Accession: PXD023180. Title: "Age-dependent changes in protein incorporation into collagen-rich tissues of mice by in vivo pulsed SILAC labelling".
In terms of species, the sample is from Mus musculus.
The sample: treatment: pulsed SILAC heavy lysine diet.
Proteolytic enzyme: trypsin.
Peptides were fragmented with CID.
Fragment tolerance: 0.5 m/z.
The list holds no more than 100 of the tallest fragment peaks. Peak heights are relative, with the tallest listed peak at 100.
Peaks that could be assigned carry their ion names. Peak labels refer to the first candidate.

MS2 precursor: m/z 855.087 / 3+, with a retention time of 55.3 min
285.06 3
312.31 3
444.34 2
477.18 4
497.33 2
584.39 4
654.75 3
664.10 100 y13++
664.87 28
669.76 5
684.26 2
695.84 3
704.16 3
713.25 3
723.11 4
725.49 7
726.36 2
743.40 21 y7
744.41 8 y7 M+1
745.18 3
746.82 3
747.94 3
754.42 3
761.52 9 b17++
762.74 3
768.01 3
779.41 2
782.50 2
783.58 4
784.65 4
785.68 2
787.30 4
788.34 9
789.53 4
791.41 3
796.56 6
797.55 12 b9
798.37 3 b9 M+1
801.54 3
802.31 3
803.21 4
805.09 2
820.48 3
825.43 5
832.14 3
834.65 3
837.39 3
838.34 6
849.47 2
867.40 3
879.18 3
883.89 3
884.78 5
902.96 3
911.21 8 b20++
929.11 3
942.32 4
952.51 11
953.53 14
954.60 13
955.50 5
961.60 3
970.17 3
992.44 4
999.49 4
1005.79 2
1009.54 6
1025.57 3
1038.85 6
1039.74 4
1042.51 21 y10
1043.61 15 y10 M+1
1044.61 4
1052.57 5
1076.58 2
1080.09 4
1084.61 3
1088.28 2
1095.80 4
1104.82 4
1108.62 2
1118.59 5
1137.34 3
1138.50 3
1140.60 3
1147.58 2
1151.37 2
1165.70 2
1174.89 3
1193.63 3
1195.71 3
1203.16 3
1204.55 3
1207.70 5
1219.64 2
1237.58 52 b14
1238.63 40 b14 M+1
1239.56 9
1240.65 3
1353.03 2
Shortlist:
1. GSTGPAGIRGPNGDAGRP(+15.99)GEP(+15.99)GLMGPR - speculative, 35%
Neutral mass: 2562.239 Da